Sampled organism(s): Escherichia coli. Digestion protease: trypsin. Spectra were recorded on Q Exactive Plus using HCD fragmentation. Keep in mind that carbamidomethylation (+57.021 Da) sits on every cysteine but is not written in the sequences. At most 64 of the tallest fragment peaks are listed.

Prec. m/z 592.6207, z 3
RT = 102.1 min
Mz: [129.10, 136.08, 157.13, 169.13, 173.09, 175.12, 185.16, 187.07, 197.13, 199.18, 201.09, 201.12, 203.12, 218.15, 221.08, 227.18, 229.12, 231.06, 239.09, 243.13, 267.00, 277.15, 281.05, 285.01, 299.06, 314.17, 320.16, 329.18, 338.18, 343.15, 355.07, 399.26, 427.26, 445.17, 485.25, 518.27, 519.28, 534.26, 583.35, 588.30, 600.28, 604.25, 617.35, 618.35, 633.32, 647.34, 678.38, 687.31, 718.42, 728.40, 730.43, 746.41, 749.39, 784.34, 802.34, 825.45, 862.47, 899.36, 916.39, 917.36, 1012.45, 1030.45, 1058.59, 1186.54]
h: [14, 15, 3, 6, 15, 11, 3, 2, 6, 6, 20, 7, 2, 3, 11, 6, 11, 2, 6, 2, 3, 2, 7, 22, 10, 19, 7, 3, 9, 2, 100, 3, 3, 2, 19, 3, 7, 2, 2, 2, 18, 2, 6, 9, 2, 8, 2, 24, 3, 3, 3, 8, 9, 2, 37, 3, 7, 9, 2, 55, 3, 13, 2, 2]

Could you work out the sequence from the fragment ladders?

The precursor appears at m/z 592.6207 with charge 3+; its neutral mass is 1774.840 Da.

y series (read from the C-terminus; start 19.018, water plus a proton):
y1 175.12: +156.10 = R
y2 338.18: +163.06 = Y
y3 485.25: +147.07 = F
y4 600.28: +115.03 = D
y5 687.31: +87.03 = S
y6 802.34: +115.03 = a gap consistent with D
y7 917.36: +115.02 = D
y8 1030.45: +113.09 = L/I
y 1186.54: +156.09 = possibly R, or G + V (order not shown)
How far from the last y ion to MH+? 589.31 = an unread stretch

With a proton (1.007) as the starting point, the b ladder from the N-terminus reads:
b2 201.09: +200.08 = possibly A + E (order not shown)
b3 314.17: +113.08 = L/I
b4 427.26: +113.09 = L/I
b6 647.34: +220.08 = possibly G + Y (order not shown)
b7 746.41: +99.07 = V

The complement of y 1186.54 lies 163.05 from b 427.26: Y
The complement of y 1186.54 lies 57.03 from b 647.34: G

Reading, N- to C-terminus: [gap 200.08]LLYGVLD[gap 115.03]SDFYR (unresolved stretches are given as masses). L stands for leucine or isoleucine, which have the same mass.

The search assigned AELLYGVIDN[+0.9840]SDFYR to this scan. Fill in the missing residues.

The gap of 200.08 is AE, calculated 200.080.
The gap of 115.03 is N[+0.9840], calculated 115.027.
The peptide's calculated mass is 1774.841 Da.

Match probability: 0.99
Assignments: 917.36 y7+; 802.34 y6+; 687.31 y5+; 201.09 b2+; 314.17 b3+; 485.25 y3+; 600.28 y4+; 173.09 a2+; 136.08 imm. Y; 1030.45 y8+; 229.12 int. ID; 175.12 y1+; 338.18 y2+; 899.36 y7-H2O+; 647.34 b6+; 746.41 b7+; 320.16 int. YGV; 201.12 int. ID-CO; 227.18 int. LL; 199.18 int. LL-CO; 427.26 b4+; 1012.45 y8-H2O+; 399.26 a4+; 728.40 b7-H2O+; 1186.54 y10+; 243.13 int. EL; 231.06 int. DN[+0.9840]; 277.15 int. LY